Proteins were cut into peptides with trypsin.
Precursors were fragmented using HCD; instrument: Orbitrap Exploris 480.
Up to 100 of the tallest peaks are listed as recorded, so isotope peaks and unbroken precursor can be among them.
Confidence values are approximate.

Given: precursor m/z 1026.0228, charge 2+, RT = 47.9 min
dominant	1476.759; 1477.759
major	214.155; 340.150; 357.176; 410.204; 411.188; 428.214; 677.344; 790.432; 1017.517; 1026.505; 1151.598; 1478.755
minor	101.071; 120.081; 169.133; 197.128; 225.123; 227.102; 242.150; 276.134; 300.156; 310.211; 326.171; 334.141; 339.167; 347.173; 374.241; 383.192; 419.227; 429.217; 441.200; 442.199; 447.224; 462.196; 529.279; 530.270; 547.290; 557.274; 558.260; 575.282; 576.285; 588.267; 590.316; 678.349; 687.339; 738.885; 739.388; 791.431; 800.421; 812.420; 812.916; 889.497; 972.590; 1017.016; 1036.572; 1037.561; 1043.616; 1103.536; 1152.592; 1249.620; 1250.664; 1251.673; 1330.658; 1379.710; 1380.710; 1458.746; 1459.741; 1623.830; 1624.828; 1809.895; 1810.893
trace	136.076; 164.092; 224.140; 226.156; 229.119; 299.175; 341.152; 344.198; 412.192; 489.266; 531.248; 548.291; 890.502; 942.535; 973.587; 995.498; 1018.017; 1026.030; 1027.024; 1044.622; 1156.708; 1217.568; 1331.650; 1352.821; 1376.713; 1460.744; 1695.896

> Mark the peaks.
| m/z | ion |
|---|---|
| 374.24 | y3+ +NLK |
| 489.27 | y4+ +D |
| 590.32 | y5+ +T |
| 677.34 | y6+ +S |
| 790.43 | y7+ +L |
| 889.50 | y8+ +V |
| 1036.57 | y9+ +F |
| 1151.60 | y10+ +D |
| 1250.66 | y11+ +V |
| 1379.71 | y12+ +E |
| 1476.76 | y13+ +P |
| 738.89 | y13++ |
| 1623.83 | y14+ +F |
| 812.42 | y14++ |
| 1809.90 | y16+ +DA |
| 242.15 | b2+ +QL |
| 357.18 | b3+ +D |
| 428.21 | b4+ +A |
| 575.28 | b5+ +F |
| 1458.75 | y13-H2O+ |
| 1459.74 | y13-NH3+ |
| 224.14 | b2-H2O+ |
| 225.12 | b2-NH3+ |
| 339.17 | b3-H2O+ |
| 340.15 | b3-NH3+ |
| 410.20 | b4-H2O+ |
| 411.19 | b4-NH3+ |
| 557.27 | b5-H2O+ |
| 558.26 | b5-NH3+ |
| 101.07 | a1+ |
| 214.16 | a2+ |
| 547.29 | a5+ |
| 1017.02 | precursor-H2O++ |
| 227.10 | int PE |
| 229.12 | int LD |
| 300.16 | int LDA |
| 326.17 | int PEV |
| 334.14 | int DAF |
| 441.20 | int PEVD |
| 447.22 | int LDAF |
| 588.27 | int PEVDF |
| 687.34 | int PEVDFV |
| 120.08 | imm. F |
| 341.15 | b3-NH3+ M+1 |
| 412.19 | b4-NH3+ M+1 |
| 429.22 | b4+ M+1 |
| 548.29 | a5+ M+1 |
| 576.29 | b5+ M+1 |
| 678.35 | y6+ M+1 |
| 739.39 | y13++ M+1 |
| 791.43 | y7+ M+1 |
| 812.92 | y14++ M+1 |
| 890.50 | y8+ M+1 |
| 1017.52 | precursor-H2O++ M+1 |
| 1018.02 | precursor-H2O++ M+2 |
| 1152.59 | y10+ M+1 |
| 1251.67 | y11+ M+1 |
| 1380.71 | y12+ M+1 |
| 1460.74 | y13-NH3+ M+1 |
| 1477.76 | y13+ M+1 |
| 1478.76 | y13+ M+2 |
| 1624.83 | y14+ M+1 |
| 1810.89 | y16+ M+1 |

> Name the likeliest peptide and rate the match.
QLDAFPEVDFVLSTDNLK (confidence 0.99)

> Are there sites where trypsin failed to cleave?
The peptide contains none.

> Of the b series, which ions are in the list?
b2, b3, b4 and b5.

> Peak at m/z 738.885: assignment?
That peak, m/z 738.885, is y13++: the last 13 residues (PEVDFVLSTDNLK), charge 2+.